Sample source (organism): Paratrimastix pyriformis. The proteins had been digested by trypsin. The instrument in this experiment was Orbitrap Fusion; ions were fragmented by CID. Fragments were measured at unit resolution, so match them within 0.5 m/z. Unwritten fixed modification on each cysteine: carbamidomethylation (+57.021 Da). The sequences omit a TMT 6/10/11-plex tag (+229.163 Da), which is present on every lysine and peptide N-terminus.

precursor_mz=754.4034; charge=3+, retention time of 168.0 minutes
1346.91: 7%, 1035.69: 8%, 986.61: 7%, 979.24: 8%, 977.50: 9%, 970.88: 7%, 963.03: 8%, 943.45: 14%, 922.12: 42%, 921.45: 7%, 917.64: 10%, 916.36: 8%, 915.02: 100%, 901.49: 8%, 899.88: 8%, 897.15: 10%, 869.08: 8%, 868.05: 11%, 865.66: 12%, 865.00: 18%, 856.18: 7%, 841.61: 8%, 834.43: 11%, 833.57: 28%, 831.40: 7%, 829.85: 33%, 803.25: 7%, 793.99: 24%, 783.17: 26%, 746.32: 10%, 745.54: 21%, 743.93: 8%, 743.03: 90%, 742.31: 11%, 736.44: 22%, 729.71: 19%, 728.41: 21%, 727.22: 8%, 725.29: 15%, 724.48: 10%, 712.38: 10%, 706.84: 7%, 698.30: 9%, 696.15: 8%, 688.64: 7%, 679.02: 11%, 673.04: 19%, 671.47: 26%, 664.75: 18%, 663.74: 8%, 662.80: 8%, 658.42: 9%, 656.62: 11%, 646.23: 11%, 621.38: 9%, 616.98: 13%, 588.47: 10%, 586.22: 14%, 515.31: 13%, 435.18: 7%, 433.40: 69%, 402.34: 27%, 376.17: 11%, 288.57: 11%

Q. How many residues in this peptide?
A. The peptide is 15 residues long.

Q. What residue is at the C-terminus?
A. Lysine (K).

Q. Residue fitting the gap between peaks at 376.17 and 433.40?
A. That is a gap of 57.23, so it matches glycine (G) (residue mass 57.02).

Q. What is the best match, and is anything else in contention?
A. DWDPNLM[+15.9949]DIIEQLGK
Reliability: very high

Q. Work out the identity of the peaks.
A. y(1)+ 376.17 | y(2)+ 433.40 | y(5)++ 402.34 | y(7)++ 515.31 | b(3)+ 646.23 | b(8)++ 616.98 | b(13)++ 915.02 | b(14)++ 943.45 | b(4)-H2O+ 725.29

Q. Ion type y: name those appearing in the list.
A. y1, y2, y5 and y7.

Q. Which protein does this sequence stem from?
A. non-specific serine/threonine protein kinase (PAPYR_1195, A0ABQ8UVB0), residues 9 to 23.

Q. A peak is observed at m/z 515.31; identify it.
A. For m/z 515.31, the assignment is y(7)++: the last 7 residues (IIEQLGK), charge 2+.

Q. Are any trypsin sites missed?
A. Zero missed sites.